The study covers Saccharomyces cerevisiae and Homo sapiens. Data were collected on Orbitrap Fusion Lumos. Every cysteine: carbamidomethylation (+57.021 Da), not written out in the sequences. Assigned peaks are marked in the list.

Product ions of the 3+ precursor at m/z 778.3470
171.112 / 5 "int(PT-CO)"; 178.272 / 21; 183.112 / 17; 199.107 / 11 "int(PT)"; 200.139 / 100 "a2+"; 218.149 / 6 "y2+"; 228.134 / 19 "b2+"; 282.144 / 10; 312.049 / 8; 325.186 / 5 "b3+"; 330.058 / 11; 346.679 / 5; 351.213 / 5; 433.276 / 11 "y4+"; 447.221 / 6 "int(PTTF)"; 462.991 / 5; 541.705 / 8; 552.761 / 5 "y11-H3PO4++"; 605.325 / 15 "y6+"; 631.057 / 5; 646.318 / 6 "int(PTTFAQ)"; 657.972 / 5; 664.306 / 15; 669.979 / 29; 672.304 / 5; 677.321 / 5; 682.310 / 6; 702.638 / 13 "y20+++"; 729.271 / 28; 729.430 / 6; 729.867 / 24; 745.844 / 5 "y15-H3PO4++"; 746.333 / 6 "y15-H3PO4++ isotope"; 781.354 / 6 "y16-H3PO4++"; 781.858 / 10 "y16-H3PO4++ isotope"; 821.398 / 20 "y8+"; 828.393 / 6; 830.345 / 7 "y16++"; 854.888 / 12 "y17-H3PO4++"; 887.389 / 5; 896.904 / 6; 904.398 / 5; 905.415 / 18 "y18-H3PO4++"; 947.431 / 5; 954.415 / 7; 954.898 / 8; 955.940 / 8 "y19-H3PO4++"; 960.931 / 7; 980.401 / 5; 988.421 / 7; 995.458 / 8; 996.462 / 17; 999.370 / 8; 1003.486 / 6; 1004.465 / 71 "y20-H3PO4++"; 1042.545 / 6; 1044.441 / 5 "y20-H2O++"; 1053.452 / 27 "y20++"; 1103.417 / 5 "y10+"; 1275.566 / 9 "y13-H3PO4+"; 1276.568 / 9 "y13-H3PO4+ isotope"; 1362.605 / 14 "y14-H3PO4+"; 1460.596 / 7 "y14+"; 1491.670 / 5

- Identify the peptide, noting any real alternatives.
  {"NLPTTFAQSGNVS(ph)DSEGDSKAK": "strong"}